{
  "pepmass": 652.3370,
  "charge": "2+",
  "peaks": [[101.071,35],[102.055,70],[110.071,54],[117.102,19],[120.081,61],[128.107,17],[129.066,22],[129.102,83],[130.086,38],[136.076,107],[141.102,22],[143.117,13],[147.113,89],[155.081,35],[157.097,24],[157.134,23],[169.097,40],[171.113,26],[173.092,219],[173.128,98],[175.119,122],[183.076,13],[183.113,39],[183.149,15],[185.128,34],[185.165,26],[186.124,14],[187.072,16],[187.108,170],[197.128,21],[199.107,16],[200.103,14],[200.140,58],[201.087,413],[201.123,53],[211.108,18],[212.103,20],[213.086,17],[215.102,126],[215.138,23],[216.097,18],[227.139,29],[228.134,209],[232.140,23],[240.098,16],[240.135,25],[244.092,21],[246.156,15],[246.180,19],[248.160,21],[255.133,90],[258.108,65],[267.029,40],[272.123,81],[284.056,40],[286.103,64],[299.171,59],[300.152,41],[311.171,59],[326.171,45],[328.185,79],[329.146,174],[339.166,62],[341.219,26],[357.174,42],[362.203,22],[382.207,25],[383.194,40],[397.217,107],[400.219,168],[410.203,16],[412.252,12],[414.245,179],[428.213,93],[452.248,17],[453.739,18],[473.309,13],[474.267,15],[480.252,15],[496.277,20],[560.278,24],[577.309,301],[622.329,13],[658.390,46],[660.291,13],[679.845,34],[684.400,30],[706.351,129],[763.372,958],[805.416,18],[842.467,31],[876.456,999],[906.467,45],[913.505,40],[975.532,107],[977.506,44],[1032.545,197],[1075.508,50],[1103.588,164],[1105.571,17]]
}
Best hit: AEAGVLGEYPAAR, probability 99%
Elemental formula: C57H90N16O19
Calculated mass: 1302.6568 Da
Mass error: +2.0 ppm
Cleavages seen: 10 of 12
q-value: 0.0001
Residues the ladder does not order: A1-E2, P10-A11
Matched peaks: 876.46 y8, 763.37 y7, 201.09 b2, 577.31 y5, 173.09 a2, 228.13 internal AGV, 1032.55 y10, 414.25 y4, 329.15 b4, 400.22 a5, 1103.59 y11, 706.35 y6, 175.12 y1, 975.53 y9, 397.22 y4-NH3, 136.08 imm(Y), 428.21 b5, 129.10 internal GV-CO, 272.12 b3, 102.06 imm(E), 258.11 internal EAG, 357.17 internal EAGV, 300.15 internal LGE, 169.10 internal PA, 101.07 internal AG-CO, 171.11 internal LG, 341.22 internal AGVL, 240.14 internal PAA, 560.28 y5-NH3, 157.10 internal GV, 129.07 internal AG, 141.10 internal PA-CO, 410.20 b5-H2O, 240.10 internal EAG-H2O, 187.07 internal GE, 246.16 y2, 143.12 internal LG-CO, 183.08 b2-H2O

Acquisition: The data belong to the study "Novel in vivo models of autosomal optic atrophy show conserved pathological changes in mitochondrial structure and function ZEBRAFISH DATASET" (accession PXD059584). The sample was sourced from Danio rerio. Sample details: material: larval heads. Proteins were digested with trypsin. Spectra from Q Exactive. Fragment m/z values are singly charged equivalents where a charge could be assigned, and as recorded otherwise.